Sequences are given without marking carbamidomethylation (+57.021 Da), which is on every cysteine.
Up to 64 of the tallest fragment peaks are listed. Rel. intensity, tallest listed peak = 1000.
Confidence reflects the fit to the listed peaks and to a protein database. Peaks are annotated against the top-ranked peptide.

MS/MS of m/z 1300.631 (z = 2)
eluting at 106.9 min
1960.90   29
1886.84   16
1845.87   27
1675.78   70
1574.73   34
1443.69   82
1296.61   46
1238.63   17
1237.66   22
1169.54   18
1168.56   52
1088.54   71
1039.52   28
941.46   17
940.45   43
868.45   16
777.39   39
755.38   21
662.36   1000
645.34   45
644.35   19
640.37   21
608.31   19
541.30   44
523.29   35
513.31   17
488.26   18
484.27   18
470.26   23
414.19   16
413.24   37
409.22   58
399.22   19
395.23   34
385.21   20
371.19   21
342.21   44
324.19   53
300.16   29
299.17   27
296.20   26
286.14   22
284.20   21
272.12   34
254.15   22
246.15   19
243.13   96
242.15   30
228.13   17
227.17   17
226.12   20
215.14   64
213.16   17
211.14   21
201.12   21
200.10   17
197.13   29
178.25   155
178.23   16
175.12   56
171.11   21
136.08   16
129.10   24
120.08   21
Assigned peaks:
175.12 y1
246.15 y2
409.22 y3
662.36 y6
777.39 y7
940.45 y8
1039.52 y9
1168.56 y10
1296.61 y11
1443.69 y12
1574.73 y13
1675.78 y14
1845.87 y16
1960.90 y17
243.13 b2
342.21 b3
413.24 b4
484.27 b5
541.30 b6
640.37 b7
755.38 b8
645.34 y6-NH3
324.19 b3-H2O
395.23 b4-H2O
523.29 b6-H2O
215.14 a2
171.11 internal VA
200.10 internal AAG
213.16 internal LV
228.13 internal AGV
242.15 internal VAA
254.15 internal PGV
272.12 internal GVD
284.20 internal LVA
286.14 internal DGL
299.17 internal VAAG
385.21 internal VDGL
120.08 F immonium
136.08 Y immonium
Proposed sequence: ELVAAGVDGLTMFQEVYDPGVYAR - strong
Monoisotopic mass: 2599.2628 Da
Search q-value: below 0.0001
Measured neutral mass: 2599.247 Da
Residues the ladder does not order: E1-L2, G9-L10, P19-V21

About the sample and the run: The sample is from Moorella thermoacetica ATCC 39073. Experimental condition: strain: ATCC 39073. The proteins underwent trypsin digestion. The fragmentation method was HCD, and the measurements were made on Orbitrap Fusion Lumos.